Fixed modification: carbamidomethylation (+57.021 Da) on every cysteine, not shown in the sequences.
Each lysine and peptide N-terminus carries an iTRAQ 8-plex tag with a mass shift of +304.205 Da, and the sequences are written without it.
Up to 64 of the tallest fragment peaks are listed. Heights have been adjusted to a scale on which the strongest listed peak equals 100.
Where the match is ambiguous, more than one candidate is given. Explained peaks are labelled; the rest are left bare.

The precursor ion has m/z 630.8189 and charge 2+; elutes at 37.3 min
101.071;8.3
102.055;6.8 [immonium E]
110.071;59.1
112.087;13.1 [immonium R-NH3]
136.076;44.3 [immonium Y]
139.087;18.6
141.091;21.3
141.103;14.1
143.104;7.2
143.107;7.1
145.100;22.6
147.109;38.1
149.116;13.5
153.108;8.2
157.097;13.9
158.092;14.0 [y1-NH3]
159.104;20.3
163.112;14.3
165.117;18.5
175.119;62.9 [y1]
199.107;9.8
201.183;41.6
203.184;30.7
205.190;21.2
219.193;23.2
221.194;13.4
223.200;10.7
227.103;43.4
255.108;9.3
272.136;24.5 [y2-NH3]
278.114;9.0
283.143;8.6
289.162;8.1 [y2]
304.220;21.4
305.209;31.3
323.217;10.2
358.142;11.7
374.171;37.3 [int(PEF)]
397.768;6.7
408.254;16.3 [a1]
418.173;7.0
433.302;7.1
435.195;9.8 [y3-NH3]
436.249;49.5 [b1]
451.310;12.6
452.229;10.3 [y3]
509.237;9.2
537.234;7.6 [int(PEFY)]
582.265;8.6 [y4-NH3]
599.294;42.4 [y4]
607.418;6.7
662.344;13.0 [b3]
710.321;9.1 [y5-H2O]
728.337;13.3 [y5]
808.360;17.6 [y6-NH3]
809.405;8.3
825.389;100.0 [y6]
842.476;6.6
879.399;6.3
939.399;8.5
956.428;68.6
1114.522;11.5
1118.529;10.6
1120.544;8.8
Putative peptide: MPEFYNR
Confidence in the match: 99%
Precursor mass error: -3.4 ppm
Matched intensity: 40%
Bonds covered: 6 of 6
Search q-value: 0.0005

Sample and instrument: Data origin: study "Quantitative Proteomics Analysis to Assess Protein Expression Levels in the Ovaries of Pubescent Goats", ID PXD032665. Taxon: Capra hircus. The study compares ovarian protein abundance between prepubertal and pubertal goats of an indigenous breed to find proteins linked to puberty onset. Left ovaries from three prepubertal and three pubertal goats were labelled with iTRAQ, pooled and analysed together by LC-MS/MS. Sample conditions: strain: Anhui white goat; material: ovary; itraq mix: prepubertal and pubertal ovaries. The protease here was trypsin. Tandem mass spectra were obtained on Q Exactive HF.